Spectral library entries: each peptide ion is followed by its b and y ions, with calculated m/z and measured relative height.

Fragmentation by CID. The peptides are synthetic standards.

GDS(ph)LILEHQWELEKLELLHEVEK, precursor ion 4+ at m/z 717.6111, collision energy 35
321.166 / 1 = y5(2+)
340.054 / 2 = b3
375.224 / 1 = y3
434.250 / 1 = y7(2+)
456.257 / 2 = y11(3+)
493.952 / 3 = y12(3+)
504.266 / 3 = y4
536.966 / 1 = y13(3+)
555.314 / 3 = y9(2+)
566.222 / 2 = b5
586.941 / 1 = b14(3+)
598.993 / 2 = y14(3+)
619.361 / 3 = y10(2+)
624.636 / 3 = b15(3+)
630.276 / 2 = b10(2+)
641.325 / 8 = y5
667.650 / 2 = b16(3+)
679.306 / 8 = b6
687.365 / 21 = y16(3+)
694.798 / 3 = b11(2+)
705.345 / 3 = b17(3+)
730.379 / 10 = y17(3+)
740.424 / 7 = y12(2+)
751.340 / 1 = b12(2+)
754.409 / 3 = y6
768.074 / 100 = y18(3+)
788.726 / 1 = b19(3+)
805.769 / 80 = y19(3+)
815.861 / 1 = b13(2+)
831.740 / 3 = b20(3+)
843.464 / 16 = y20(3+)
864.763 / 2 = b21(3+)
867.493 / 11 = y7
879.909 / 1 = b14(2+)
897.985 / 6 = y14(2+)
899.130 / 12 = y21(3+)
907.777 / 3 = b22(3+)
936.451 / 1 = b15(2+)
937.472 / 1 = y22(3+)
945.408 / 2 = b8
962.015 / 4 = y15(2+)
996.536 / 2 = y8
1000.972 / 1 = b16(2+)
1030.544 / 3 = y16(2+)
1057.514 / 2 = b17(2+)
1095.066 / 1 = y17(2+)
1109.620 / 1 = y9

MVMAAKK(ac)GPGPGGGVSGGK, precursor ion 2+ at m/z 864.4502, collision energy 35
261.156 / 2 = y3
348.188 / 10 = y4
362.157 / 4 = b3
386.701 / 4 = y10(2+)
433.194 / 5 = b4
447.256 / 6 = y5
463.738 / 2 = y12(2+)
504.278 / 18 = y6
507.267 / 2 = b10(2+)
548.791 / 6 = y13(2+)
555.794 / 5 = b11(2+)
561.299 / 9 = y7
584.304 / 5 = b12(2+)
612.815 / 12 = b13(2+)
618.321 / 8 = y8
632.326 / 5 = b6
641.326 / 2 = b14(2+)
648.357 / 14 = y15(2+)
683.875 / 13 = y16(2+)
690.860 / 1 = b15(2+)
715.373 / 29 = y9
734.376 / 3 = b16(2+)
749.396 / 35 = y17(2+)
762.887 / 5 = b17(2+)
772.395 / 9 = y10
791.397 / 6 = b18(2+)
798.930 / 10 = y18(2+)
802.431 / 53 = b7
869.448 / 10 = y11
926.469 / 100 = y12
956.506 / 1 = b9
1013.527 / 5 = b10
1096.575 / 73 = y13
1167.601 / 3 = b12
1224.670 / 27 = y14
1281.644 / 4 = b14
1295.707 / 18 = y15
1366.744 / 11 = y16
1380.713 / 12 = b15
1467.745 / 4 = b16
1497.784 / 5 = y17
1524.766 / 7 = b17
1581.788 / 4 = b18

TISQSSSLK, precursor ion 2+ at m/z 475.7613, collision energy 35
215.139 / 23 = b2
302.171 / 2 = b3
347.229 / 3 = y3
368.695 / 3 = y7(2+)
430.230 / 2 = b4
434.261 / 3 = y4
521.293 / 4 = y5
649.352 / 4 = y6
736.384 / 100 = y7
804.410 / 1 = b8